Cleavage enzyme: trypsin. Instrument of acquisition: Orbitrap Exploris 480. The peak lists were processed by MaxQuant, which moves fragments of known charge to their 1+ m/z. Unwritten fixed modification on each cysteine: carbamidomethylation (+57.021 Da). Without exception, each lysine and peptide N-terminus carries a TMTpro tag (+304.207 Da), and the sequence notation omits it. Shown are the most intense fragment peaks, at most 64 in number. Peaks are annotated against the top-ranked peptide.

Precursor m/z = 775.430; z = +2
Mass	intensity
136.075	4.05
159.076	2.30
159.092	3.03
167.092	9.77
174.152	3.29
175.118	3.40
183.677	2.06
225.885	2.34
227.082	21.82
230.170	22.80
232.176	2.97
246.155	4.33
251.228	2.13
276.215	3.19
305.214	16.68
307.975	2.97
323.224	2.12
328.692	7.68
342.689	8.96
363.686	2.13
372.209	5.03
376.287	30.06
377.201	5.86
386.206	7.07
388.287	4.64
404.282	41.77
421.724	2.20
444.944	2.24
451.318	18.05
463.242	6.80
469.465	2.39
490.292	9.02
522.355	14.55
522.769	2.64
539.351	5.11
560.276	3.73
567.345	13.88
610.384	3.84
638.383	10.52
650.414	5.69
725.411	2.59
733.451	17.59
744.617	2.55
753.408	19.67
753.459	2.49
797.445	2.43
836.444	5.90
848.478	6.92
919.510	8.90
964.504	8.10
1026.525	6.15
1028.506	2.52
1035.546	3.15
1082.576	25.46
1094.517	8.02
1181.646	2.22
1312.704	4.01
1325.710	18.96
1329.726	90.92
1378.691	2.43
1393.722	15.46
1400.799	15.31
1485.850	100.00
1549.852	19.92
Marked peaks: 404.282: b1 | 376.287: a1 | 1082.576: y7-CH4SO | 1549.852: p | 753.408: b4 | 451.318: y1 | 733.451: y4-CH4SO | 305.214: cleaved tag | 522.355: y2 | 567.345: b2 | 638.383: b3 | 919.510: y6-CH4SO | 964.504: b6-CH4SO | 848.478: y5-CH4SO | 836.444: b5-CH4SO | 650.414: y3 | 539.351: a2 | 136.075: immonium Y | 610.384: a3 | 1035.546: b7-CH4SO | 725.411: a4 | 1028.506: b6 | 797.445: y4
Interpretation: VYADM[Oxidation]QAK - 0.99
PTMs: oxidation on M5; Molecular formula: C56[13C]14H114N12[15N]4O20S; Calculated monoisotopic mass: 1548.8467 Da; Intensity explained: 40%; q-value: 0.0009; Neutral mass: 1548.845 Da; Order taken from the database: none